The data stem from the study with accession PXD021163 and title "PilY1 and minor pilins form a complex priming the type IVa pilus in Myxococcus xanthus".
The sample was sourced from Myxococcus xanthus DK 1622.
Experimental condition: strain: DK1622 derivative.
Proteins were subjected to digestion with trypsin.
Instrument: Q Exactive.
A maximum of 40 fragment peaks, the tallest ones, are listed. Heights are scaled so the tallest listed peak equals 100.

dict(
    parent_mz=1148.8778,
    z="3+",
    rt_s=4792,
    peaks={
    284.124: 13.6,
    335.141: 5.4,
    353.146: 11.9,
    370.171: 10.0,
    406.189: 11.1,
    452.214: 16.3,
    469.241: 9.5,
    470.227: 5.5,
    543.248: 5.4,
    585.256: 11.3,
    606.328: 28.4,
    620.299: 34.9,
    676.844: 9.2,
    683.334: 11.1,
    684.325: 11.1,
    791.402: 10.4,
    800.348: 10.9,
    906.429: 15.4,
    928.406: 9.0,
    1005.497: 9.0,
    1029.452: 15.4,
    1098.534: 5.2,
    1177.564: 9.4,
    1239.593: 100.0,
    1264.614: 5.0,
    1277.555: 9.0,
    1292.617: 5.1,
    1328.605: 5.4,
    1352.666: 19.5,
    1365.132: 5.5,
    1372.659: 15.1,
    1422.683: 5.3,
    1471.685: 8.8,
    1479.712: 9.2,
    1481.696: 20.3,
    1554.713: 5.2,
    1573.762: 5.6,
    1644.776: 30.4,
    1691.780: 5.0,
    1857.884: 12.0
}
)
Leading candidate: QATSVDVSENSEVLQNVYELPLTQEQHAC[Carbamidomethyl]R (probable, 90%)
Modifications: carbamidomethylation on C29 | Formula: C144H230N42O54S | Calculated monoisotopic mass: 3443.6263 Da | Mass error: -4.3 ppm | Share of listed intensity explained: 71% | Backbone bonds with an ion: 13 of 29 | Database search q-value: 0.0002 | Protein's organism: Myxococcus xanthus | Residues the ladder does not order: Q1-V5, D6-V7, S8-E9, N10-Q15, N16-V17, P21-L22, E25-Q26, A28-R30
Fragment annotation:
| m/z | ion |
|---|---|
| 406.189 | y3 +AC[Carbamidomethyl]R |
| 543.248 | y4 +H |
| 800.348 | y6 +EQ |
| 928.406 | y7 +Q |
| 1029.452 | y8 +T |
| 1239.593 | y10 +PL |
| 620.299 | y10^2 |
| 1352.666 | y11 +L |
| 676.844 | y11^2 |
| 1481.696 | y12 +E |
| 1644.776 | y13 +Y |
| 1857.884 | y15 +NV |
| 1264.614 | y21^2 |
| 1372.659 | y23^2 +SE |
| 1479.712 | y25^2 +DV |
| 284.124 | b3-17 |
| 370.171 | b4-18 |
| 469.241 | b5-18 |
| 470.227 | b5-17 |
| 585.256 | b6-17 |
| 683.334 | b7-18 |
| 684.325 | b7-17 |
| 1328.605 | b13-18 |